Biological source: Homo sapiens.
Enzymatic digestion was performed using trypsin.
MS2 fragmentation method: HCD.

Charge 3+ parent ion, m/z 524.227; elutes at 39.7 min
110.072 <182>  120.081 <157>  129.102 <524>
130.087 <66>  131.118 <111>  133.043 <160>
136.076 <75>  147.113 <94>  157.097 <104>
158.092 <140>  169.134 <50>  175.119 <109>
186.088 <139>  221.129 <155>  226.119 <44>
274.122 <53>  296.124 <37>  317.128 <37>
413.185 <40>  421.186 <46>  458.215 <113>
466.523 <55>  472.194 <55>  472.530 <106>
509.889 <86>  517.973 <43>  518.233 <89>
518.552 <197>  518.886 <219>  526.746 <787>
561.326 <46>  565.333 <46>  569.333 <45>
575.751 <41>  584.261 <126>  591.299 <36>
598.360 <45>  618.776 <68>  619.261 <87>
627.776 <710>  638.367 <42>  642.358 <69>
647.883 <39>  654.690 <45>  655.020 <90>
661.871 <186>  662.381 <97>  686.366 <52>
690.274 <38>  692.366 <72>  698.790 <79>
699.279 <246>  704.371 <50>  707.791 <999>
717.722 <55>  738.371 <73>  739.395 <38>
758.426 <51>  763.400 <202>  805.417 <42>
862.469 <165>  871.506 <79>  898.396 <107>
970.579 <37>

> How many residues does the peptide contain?
The peptide is 11 residues long.

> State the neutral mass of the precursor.
M = (m/z − 1.00728) × 3 = 1569.659 Da.

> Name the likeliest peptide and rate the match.
(+43.01)-LC(+57.02)SDHC(+57.02)FNRYR
Assignment confidence: confident

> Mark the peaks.
- 110.072: Imm-H
- 120.081: Imm-F
- 129.102: a1
- 133.043: Imm-C(cam)
- 136.076: Imm-Y
- 157.097: b1
- 158.092: y1-NH3
- 175.119: y1
- 317.128: b2
- 458.215: y6++
- 472.194: y10+++
- 518.233: y7-NH3++
- 518.552: precursor-NH3+++
- 518.886: precursor-NH3+++ isotope
- 526.746: y7++
- 575.751: y8-NH3++
- 584.261: y8++
- 591.299: y4-NH3
- 618.776: y9-H2O++
- 619.261: y9-NH3++
- 627.776: y9++
- 699.279: y10-NH3++
- 707.791: y10++
- 738.371: y5-NH3
- 898.396: y6-NH3